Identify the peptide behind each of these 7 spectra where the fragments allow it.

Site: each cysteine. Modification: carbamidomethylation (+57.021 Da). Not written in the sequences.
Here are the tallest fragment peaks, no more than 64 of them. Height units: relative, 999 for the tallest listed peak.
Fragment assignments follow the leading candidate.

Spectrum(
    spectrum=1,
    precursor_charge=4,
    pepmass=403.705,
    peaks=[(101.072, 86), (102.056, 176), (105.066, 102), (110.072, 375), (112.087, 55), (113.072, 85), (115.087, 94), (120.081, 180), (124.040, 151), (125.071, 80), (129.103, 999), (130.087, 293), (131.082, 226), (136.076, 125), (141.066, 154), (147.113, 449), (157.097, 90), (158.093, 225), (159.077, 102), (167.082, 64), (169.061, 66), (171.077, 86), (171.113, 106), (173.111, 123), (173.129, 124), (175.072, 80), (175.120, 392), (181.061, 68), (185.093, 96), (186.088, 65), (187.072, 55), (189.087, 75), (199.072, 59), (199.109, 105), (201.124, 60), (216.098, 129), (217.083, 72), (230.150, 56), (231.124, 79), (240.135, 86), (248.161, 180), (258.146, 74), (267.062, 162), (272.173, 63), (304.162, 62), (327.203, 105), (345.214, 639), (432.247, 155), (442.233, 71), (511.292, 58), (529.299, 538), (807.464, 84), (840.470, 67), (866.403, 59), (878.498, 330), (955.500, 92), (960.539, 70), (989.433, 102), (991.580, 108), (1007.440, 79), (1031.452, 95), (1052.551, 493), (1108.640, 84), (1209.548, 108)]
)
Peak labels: y1 147.113 | y2 248.161 | y3 345.214 | y3(2+) 173.111 | y4 432.247 | y5 529.299 | b2 186.088 | y1-H2O 129.103 | y1-NH3 130.087 | y2-H2O 230.150 | y3-H2O 327.203 | y5-H2O 511.292 | b2-NH3 169.061 | a2 158.093 | imm E 102.056 | imm H 110.072
Rank 1: NADSEIKHSTPSPTK
ID confidence: 90%
Theoretical neutral mass: 1610.7900 Da | Observed mass: 1610.791 Da

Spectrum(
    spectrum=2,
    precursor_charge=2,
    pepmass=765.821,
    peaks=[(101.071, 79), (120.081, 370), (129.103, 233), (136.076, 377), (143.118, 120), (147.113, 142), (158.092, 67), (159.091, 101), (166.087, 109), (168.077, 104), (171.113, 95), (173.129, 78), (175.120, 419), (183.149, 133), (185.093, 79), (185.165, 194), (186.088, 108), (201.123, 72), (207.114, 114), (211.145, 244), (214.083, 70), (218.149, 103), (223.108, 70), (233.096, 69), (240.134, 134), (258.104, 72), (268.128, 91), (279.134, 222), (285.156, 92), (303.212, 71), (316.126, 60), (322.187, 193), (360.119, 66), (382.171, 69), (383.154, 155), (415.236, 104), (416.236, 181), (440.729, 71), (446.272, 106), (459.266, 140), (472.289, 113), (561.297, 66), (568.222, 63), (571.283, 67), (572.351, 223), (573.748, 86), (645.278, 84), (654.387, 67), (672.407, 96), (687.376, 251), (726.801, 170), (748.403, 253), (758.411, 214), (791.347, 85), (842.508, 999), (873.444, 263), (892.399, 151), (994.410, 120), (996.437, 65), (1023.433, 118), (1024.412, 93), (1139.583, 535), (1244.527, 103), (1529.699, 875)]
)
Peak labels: y1 175.120 | y4 446.272 | y5 561.297 | y7 791.347 | y8 892.399 | y9 1023.433 | y1-NH3 158.092 | y10-NH3(2+) 568.222 | b3-H2O 214.083 | imm F 120.081
Rank 1: GSSFEMTDDDSAIR
ID confidence: 90%
Theoretical neutral mass: 1529.6304 Da | Species: Homo sapiens | Observed mass: 1529.627 Da

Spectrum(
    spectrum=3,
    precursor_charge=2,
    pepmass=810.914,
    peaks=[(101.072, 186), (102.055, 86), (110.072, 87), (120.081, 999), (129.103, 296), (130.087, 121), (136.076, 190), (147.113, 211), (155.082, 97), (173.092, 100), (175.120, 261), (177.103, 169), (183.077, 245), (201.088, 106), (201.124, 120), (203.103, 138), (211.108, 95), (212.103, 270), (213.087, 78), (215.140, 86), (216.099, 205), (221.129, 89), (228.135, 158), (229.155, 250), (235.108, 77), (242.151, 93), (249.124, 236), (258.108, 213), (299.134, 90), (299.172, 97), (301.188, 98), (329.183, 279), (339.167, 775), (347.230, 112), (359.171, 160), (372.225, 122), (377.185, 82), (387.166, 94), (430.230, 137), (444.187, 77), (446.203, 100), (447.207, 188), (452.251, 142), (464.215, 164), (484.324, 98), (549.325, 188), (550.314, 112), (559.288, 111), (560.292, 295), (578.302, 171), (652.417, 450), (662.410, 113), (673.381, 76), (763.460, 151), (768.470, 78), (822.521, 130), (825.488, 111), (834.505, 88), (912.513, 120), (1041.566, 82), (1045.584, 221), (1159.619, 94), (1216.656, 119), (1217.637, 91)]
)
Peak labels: y1 147.113 | y3 347.230 | y5 549.325 | y6 662.410 | y7 763.460 | y8 834.505 | y10 1045.584 | y13 1216.656 | b2 201.088 | b3 258.108 | y1-H2O 129.103 | y1-NH3 130.087 | b2-H2O 183.077 | b4-H2O 387.166 | b5-H2O 444.187 | a1 102.055 | a2 173.092 | int. GGP 212.103 | imm F 120.081
Rank 1: EAGFGGGPNATITTSLK
ID confidence: 99%
Theoretical neutral mass: 1619.8155 Da | Species: Homo sapiens | Observed mass: 1619.813 Da

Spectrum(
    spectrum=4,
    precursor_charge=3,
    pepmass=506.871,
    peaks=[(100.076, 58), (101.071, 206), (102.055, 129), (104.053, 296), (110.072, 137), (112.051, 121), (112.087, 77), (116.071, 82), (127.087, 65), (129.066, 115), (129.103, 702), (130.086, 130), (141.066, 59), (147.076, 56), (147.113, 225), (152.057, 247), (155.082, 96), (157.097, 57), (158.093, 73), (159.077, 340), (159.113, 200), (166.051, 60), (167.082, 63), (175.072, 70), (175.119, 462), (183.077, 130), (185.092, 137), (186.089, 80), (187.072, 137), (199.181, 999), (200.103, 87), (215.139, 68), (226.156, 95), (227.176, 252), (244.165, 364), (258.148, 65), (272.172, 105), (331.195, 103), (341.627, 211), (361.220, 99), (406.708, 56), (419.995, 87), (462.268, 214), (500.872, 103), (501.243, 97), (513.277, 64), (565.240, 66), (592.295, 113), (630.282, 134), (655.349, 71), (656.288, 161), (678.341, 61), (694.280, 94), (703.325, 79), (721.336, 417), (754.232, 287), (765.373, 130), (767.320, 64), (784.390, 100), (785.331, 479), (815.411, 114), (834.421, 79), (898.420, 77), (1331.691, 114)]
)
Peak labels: y1 147.113 | y7 678.341 | y8 765.373 | y14(2+) 694.280 | b7 754.232 | y1-H2O 129.103 | y1-NH3 130.086 | parent-H2O(3+) 500.872 | imm Q 101.071 | imm M 104.053
Rank 1: MGCCSSASSAAQSSK
ID confidence: 90%
Theoretical neutral mass: 1517.5909 Da | Species: Homo sapiens | Observed mass: 1517.591 Da

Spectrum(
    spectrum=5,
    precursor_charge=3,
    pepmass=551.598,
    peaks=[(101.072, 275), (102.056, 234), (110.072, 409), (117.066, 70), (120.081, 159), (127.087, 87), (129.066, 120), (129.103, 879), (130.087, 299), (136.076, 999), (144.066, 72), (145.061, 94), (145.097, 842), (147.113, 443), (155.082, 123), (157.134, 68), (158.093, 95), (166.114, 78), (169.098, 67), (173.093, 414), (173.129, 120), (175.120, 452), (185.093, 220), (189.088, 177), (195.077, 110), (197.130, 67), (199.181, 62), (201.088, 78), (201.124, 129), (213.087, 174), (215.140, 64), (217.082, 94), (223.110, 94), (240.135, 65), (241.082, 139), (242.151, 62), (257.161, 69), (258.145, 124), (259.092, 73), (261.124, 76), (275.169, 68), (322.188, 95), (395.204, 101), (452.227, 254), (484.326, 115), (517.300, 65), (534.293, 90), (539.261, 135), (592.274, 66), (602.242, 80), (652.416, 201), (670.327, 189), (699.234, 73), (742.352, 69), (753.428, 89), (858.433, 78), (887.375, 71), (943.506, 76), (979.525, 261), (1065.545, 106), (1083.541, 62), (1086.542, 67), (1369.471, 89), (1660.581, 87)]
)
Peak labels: y1 147.113 | y2 275.169 | y4 517.300 | y6 753.428 | y8 979.525 | b2 173.093 | y1-H2O 129.103 | y1-NH3 130.087 | y2-H2O 257.161 | y2-NH3 258.145 | b2-H2O 155.082 | a2 145.097 | int. PEHVE 592.274 | imm Q 101.072 | imm E 102.056 | imm H 110.072
Rank 1: TAEEENPEHVEIQK
ID confidence: 90%
Theoretical neutral mass: 1651.7689 Da | Species: Homo sapiens | Observed mass: 1651.772 Da

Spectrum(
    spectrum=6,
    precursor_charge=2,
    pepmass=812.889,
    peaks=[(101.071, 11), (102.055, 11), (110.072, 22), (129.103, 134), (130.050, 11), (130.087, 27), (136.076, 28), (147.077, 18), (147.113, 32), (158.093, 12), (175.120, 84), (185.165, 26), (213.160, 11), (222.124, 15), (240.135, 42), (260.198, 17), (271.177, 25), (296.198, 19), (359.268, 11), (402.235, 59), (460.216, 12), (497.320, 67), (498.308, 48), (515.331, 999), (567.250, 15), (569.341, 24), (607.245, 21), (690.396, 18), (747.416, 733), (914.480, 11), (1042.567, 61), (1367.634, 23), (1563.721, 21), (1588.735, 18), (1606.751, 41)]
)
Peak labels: y1 147.113 | y2 260.198 | y3 359.268 | y11 1367.634 | y1-H2O 129.103 | y1-NH3 130.087 | b2-H2O 240.135 | a1 102.055 | imm Q 101.071 | imm Y 136.076
Rank 1: EKSDEEEQQYVIK
ID confidence: 90%
Theoretical neutral mass: 1623.7628 Da | Species: Homo sapiens | Observed mass: 1623.763 Da

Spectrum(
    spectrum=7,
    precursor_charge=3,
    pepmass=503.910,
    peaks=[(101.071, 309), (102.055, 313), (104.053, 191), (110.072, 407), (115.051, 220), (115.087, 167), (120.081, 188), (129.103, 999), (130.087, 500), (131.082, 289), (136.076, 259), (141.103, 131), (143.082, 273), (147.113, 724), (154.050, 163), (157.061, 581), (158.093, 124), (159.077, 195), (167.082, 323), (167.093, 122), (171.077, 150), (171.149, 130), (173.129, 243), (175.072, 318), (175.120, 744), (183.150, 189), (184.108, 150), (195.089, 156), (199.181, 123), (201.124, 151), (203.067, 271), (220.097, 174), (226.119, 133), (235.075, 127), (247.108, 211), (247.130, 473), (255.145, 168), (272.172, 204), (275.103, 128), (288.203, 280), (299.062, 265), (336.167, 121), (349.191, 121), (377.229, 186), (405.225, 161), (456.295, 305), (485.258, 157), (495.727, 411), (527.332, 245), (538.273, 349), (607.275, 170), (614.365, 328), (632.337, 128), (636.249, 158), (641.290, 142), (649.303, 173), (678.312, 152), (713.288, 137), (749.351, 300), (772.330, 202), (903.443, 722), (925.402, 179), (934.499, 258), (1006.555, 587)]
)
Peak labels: y1 147.113 | y8 903.443 | b2 203.067 | b6 607.275 | y1-H2O 129.103 | y1-NH3 130.087 | a2 175.072 | imm E 102.055 | imm H 110.072
Rank 1: SDPLGHPNSEETVK
ID confidence: 60%
Observed mass: 1508.708 Da

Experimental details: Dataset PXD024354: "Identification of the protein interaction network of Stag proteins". Sample from Homo sapiens. The protease here was trypsin. The spectra were recorded on Q Exactive. Where isotope peaks gave a fragment's charge, it was converted to its singly charged m/z.